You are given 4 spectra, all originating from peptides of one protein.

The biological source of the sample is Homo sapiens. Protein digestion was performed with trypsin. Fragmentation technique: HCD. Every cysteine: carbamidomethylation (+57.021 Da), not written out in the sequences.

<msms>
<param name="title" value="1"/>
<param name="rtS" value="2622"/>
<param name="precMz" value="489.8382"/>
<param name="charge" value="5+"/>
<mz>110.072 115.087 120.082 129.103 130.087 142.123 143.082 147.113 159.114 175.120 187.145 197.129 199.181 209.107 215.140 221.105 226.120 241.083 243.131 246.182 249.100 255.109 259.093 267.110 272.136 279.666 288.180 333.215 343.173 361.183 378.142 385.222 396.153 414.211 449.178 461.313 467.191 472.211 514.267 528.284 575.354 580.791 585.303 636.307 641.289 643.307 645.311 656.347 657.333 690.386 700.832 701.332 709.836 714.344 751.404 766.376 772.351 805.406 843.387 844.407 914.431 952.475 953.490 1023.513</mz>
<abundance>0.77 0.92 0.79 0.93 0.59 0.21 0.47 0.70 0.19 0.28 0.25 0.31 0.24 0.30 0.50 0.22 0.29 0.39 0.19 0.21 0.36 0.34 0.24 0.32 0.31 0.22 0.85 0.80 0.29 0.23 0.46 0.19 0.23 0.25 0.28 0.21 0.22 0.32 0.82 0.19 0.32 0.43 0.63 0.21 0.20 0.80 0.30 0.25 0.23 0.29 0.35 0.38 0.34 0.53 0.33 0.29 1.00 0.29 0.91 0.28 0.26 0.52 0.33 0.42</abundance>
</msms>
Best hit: AADRLEEEIEEHAFDDNKSVK
Assignment confidence: 99%
Assigned peaks: y1 = 147.113; y2 = 246.182; y3 = 333.215; y4 = 461.313; y5 = 575.354; y5²⁺ = 288.180; y6 = 690.386; y7 = 805.406; y8 = 952.475; y9 = 1023.513; y10²⁺ = 580.791; y11²⁺ = 645.311; y12²⁺ = 709.836; y13²⁺ = 766.376; b2 = 143.082; b4 = 414.211; b6 = 656.347; b8 = 914.431; b11²⁺ = 643.307; y1-H2O = 129.103; y1-NH3 = 130.087; y5-NH3²⁺ = 279.666; y11-H2O²⁺ = 636.307; y12-H2O²⁺ = 700.832; a2 = 115.087; int(EE-H2O) = 241.083; int(EH-H2O) = 249.100; int(EE) = 259.093; int(EH) = 267.110; int(DR) = 272.136; int(ADR) = 343.173; int(EEH-H2O) = 378.142; int(DRL) = 385.222; int(EEH) = 396.153; int(EEHA) = 467.191; int(DRLE) = 514.267; int(RLEE) = 528.284; immonium H = 110.072; immonium F = 120.082; y12-H2O²⁺+i = 701.332

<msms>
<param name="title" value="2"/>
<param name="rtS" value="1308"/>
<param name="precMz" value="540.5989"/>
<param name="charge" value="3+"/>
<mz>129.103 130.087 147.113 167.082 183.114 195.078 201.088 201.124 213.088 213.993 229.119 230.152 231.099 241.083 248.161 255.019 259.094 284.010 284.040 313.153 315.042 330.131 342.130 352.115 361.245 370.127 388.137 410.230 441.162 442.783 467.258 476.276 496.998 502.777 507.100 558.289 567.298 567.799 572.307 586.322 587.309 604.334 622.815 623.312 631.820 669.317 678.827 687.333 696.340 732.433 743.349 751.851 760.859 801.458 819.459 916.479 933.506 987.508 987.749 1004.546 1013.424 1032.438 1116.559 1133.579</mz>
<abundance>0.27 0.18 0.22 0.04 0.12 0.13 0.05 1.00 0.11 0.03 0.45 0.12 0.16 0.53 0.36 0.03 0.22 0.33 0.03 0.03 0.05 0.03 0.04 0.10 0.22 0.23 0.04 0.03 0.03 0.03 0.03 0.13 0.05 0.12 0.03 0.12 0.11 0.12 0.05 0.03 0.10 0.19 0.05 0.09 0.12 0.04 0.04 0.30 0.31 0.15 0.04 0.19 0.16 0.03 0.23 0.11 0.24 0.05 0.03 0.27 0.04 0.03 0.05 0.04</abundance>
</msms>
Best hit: VEEEEANSKQN(deam)ITK
Assignment confidence: 98%
Assigned peaks: y1 = 147.113; y2 = 248.161; y3 = 361.245; y4 = 476.276; y5 = 604.334; y6 = 732.433; y7 = 819.459; y7²⁺ = 410.230; y8 = 933.506; y8²⁺ = 467.258; y9 = 1004.546; y9²⁺ = 502.777; y10 = 1133.579; y10²⁺ = 567.298; y11²⁺ = 631.820; y12²⁺ = 696.340; y13²⁺ = 760.859; b2 = 229.119; y1-H2O = 129.103; y1-NH3 = 130.087; y2-H2O = 230.152; y5-H2O = 586.322; y5-NH3 = 587.309; y7-H2O = 801.458; y8-NH3 = 916.479; y9-NH3 = 987.508; y10-NH3 = 1116.559; y10-H2O²⁺ = 558.289; y11-H2O²⁺ = 622.815; y11-NH3²⁺ = 623.312; y12-H2O²⁺ = 687.333; y13-H2O²⁺ = 751.851; a2 = 201.124; int(EA) = 201.088; int(EE-CO) = 231.099; int(EE-H2O) = 241.083; int(EE) = 259.094; int(EEA) = 330.131; int(EEE-H2O) = 370.127; int(EEE) = 388.137; y10²⁺+i = 567.799

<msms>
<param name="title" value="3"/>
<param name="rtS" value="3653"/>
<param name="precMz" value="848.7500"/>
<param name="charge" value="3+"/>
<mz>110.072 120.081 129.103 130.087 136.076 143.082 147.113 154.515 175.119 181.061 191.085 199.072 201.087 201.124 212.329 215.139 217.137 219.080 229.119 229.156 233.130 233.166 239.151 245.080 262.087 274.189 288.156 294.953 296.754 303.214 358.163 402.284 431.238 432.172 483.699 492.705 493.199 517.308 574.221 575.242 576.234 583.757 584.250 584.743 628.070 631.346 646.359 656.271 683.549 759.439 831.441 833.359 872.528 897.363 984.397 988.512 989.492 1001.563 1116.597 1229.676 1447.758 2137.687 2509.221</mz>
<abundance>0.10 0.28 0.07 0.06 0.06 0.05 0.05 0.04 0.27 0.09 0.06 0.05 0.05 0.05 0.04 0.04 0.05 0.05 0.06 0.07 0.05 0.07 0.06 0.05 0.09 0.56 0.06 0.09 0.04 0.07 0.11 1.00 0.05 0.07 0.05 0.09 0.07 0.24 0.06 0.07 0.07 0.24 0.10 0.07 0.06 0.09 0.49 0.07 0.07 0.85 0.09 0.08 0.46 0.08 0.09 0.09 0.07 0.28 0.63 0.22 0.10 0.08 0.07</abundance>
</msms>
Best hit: NM(ox)QHQNQSLSMLDEILEDVRK
Assignment confidence: 99%
Assigned peaks: y1 = 147.113; y2 = 303.214; y3 = 402.284; y4 = 517.308; y5 = 646.359; y6 = 759.439; y7 = 872.528; y8 = 1001.563; y9 = 1116.597; y10 = 1229.676; y12 = 1447.758; b2 = 262.087; b7 = 897.363; b8 = 984.397; b8²⁺ = 492.705; y1-H2O = 129.103; y1-NH3 = 130.087; b8-H2O²⁺ = 483.699; b10-H2O²⁺ = 583.757; b10-NH3²⁺ = 584.250; int(SM-CO) = 191.085; int(SL) = 201.124; int(SM) = 219.080; int(LD) = 229.119; int(DE) = 245.080; int(SLS) = 288.156; int(LDE) = 358.163; immonium H = 110.072

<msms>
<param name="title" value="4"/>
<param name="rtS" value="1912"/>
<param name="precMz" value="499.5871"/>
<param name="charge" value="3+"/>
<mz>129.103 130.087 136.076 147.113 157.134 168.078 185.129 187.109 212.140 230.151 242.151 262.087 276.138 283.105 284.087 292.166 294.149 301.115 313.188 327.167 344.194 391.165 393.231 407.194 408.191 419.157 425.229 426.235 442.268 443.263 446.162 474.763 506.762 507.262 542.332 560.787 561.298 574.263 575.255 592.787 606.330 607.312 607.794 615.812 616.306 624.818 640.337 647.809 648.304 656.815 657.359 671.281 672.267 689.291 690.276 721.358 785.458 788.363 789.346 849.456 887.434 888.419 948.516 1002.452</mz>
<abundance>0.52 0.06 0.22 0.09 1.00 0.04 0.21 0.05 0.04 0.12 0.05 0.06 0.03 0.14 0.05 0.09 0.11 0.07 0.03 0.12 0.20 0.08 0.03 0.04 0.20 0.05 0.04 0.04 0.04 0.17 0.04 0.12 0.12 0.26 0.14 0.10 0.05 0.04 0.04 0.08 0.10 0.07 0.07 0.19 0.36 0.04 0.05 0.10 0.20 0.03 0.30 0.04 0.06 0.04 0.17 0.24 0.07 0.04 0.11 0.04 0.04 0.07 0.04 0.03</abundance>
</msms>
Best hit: ALQGDYKDVVNM(ox)K
Assignment confidence: 99%
Assigned peaks: y1 = 147.113; y2 = 294.149; y3 = 408.191; y4 = 507.262; y5 = 606.330; y6 = 721.358; y7 = 849.456; y7²⁺ = 425.229; y8²⁺ = 506.762; y10²⁺ = 592.787; y11²⁺ = 656.815; b2 = 185.129; b3 = 313.188; b6 = 648.304; y1-H2O = 129.103; y1-NH3 = 130.087; y2-CH4SO = 230.151; y2-H2O = 276.138; y3-CH4SO = 344.194; y3-NH3 = 391.165; y4-CH4SO = 443.263; y5-CH4SO = 542.332; y6-CH4SO = 657.359; y7-CH4SO = 785.458; y7-CH4SO²⁺ = 393.231; y8-CH4SO = 948.516; y8-CH4SO²⁺ = 474.763; y10-CH4SO²⁺ = 560.787; y11-CH4SO²⁺ = 624.818; y11-H2O²⁺ = 647.809; a2 = 157.134; int(LQ) = 242.151; int(NM(ox)) = 262.087; int(YK) = 292.166; int(QGD) = 301.115; int(DYK) = 407.194; int(KDVV) = 442.268; immonium Y = 136.076

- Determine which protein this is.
  Transmembrane and coiled-coil domain-containing protein 3 (TMCO3, Q6UWJ1).

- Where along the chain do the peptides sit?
  ALQGDYKDVVNMK (120-132), NMQHQNQSLSMLDEILEDVRK (169-189), AADRLEEEIEEHAFDDNKSVK (190-210), VEEEEANSKQNITK (220-233).

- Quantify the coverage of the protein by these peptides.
  The covered part amounts to 69 of 677 residues (10%).